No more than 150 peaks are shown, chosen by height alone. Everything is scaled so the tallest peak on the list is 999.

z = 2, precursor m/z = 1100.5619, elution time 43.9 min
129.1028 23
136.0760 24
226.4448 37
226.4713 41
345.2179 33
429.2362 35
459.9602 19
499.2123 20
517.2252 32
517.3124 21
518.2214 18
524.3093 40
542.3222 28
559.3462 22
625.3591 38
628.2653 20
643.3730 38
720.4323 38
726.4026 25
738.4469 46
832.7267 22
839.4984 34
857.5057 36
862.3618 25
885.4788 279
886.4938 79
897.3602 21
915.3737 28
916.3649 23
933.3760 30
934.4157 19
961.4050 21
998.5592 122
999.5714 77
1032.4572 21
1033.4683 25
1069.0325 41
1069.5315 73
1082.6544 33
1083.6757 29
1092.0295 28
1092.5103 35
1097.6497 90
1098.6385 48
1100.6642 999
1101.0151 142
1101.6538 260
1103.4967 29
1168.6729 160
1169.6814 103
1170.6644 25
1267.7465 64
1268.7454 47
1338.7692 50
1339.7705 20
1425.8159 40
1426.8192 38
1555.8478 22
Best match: ATGTDAEESAVAVLPAAETAVAR
Confidence: good, 90%
Chemical formula: C92H154N26O36
Calculated mass: 2199.1019 Da
Error: +3.3 ppm
Explained intensity: 38%
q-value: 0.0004
Residues whose order the peaks leave open: A1-A6, P15-E18, T19-A20, V21-R23
Fragment assignments: 885.48 y9, 1168.67 y12, 998.56 y10, 1169.68 y12 M+1, 1097.65 y11, 999.57 y10 M+1, 1267.75 y13, 1338.77 y14, 1268.75 y13 M+1, 1425.82 y15, 1426.82 y15 M+1, 625.36 y13-H2O++, 345.22 y3, 517.23 b6, 933.38 b10, 1103.50 b12, 1092.03 prec-NH3++, 915.37 b10-H2O, 1033.47 b11 M+1, 862.36 b9, 517.31 y5, 1032.46 b11, 628.27 b7-H2O, 1339.77 y14 M+1, 499.21 b6-H2O

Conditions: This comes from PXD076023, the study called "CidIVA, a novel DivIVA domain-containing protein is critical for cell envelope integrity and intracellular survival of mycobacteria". Sample conditions: organism: Mycobacterium smegmatis; material: cell lysate immunoprecipitate; treatment: anti-FLAG pull-down; time: 12 h growth. Proteins were subjected to digestion with trypsin. Setup: orbitrap, HCD.